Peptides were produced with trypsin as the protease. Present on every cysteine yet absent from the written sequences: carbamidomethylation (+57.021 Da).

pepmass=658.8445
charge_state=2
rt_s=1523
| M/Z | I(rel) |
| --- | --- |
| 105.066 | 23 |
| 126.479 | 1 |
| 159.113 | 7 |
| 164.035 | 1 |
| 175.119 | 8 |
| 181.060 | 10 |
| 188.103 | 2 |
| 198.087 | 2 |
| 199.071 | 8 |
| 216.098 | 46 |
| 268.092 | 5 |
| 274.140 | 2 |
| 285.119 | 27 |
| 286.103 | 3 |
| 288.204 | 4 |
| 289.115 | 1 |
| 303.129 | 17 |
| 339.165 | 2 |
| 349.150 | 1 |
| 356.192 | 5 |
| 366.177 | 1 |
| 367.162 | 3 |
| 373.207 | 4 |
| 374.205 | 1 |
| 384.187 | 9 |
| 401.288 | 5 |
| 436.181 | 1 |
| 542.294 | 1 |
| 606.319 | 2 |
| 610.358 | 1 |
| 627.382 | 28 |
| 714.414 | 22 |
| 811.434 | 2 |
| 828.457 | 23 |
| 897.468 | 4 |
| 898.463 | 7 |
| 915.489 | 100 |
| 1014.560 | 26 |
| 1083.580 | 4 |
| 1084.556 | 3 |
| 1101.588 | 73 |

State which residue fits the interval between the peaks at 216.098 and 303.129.
With a residue mass of 87.032, serine (S) matches the gap of 87.031.

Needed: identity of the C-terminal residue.
Arginine (R).

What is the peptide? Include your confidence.
SQSVSNSPEIIR, secure, 99%

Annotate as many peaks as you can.
175.119 (y1), 188.103 (a2), 198.087 (b2-H2O), 199.071 (b2-NH3), 216.098 (b2), 274.140 (internal SVS), 285.119 (b3-H2O), 286.103 (b3-NH3), 288.204 (y2), 289.115 (internal SNS), 303.129 (b3), 384.187 (b4-H2O), 401.288 (y3), 542.294 (y10-H2O^2), 606.319 (y11-H2O^2), 610.358 (y5-NH3), 627.382 (y5), 714.414 (y6), 811.434 (y7-NH3), 828.457 (y7), 898.463 (y8-NH3), 915.489 (y8), 1014.560 (y9), 1083.580 (y10-H2O), 1084.556 (y10-NH3), 1101.588 (y10)

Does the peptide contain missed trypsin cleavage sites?
No missed cleavages.